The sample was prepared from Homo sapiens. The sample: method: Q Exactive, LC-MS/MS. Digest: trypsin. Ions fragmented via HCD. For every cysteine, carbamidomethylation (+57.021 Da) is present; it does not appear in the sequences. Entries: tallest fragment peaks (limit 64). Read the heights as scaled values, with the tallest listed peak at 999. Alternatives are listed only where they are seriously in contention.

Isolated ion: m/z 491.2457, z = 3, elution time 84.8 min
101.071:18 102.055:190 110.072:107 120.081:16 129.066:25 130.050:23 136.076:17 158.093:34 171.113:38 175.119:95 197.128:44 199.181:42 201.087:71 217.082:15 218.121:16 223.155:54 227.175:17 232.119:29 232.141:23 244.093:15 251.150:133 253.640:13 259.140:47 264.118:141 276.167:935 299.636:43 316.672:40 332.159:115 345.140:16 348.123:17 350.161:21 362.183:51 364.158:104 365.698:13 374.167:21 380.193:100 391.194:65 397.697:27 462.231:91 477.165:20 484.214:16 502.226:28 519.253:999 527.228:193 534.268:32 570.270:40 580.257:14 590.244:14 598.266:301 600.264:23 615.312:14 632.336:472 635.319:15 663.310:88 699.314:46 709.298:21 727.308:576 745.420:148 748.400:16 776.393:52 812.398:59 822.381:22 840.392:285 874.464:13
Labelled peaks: 175.119 = y1 | 276.167 = y2 | 391.194 = y3 | 462.231 = y4 | 519.253 = y5 | 632.336 = y6 | 316.672 = y6++ | 745.420 = y7 | 874.464 = y8 | 251.150 = b2 | 380.193 = b3 | 527.228 = b4 | 264.118 = b4++ | 598.266 = b5 | 299.636 = b5++ | 727.308 = b6 | 364.158 = b6++ | 840.392 = b7 | 158.093 = y1-NH3 | 259.140 = y2-NH3 | 374.167 = y3-NH3 | 502.226 = y5-NH3 | 615.312 = y6-NH3 | 362.183 = b3-H2O | 534.268 = b5-CH4SO | 580.257 = b5-H2O | 663.310 = b6-CH4SO | 709.298 = b6-H2O | 776.393 = b7-CH4SO | 822.381 = b7-H2O | 223.155 = a2 | 570.270 = a5 | 699.314 = a6 | 812.398 = a7 | 101.071 = internal GA-CO | 129.066 = internal GA | 171.113 = internal LG | 199.181 = internal IL-CO | 201.087 = internal AE | 217.082 = internal DT | 227.175 = internal IL | 244.093 = internal GAD | 345.140 = internal GADT | 348.123 = internal EM[Oxidation]A | 477.165 = internal EM[Oxidation]AE | 102.055 = immonium E | 110.072 = immonium H
Suggested sequence: HLEM[Oxidation]AEILGADTR
Posterior probability: 0.99
Lower-ranked matches: none found
Molecular formula: C61H102N18O22S
Monoisotopic mass: 1470.7137 Da
Source protein: Hydroxyacid-oxoacid transhydrogenase, mitochondrial (ADHFE1, Q8IWW8)
Protein positions: 380-392
Species: Homo sapiens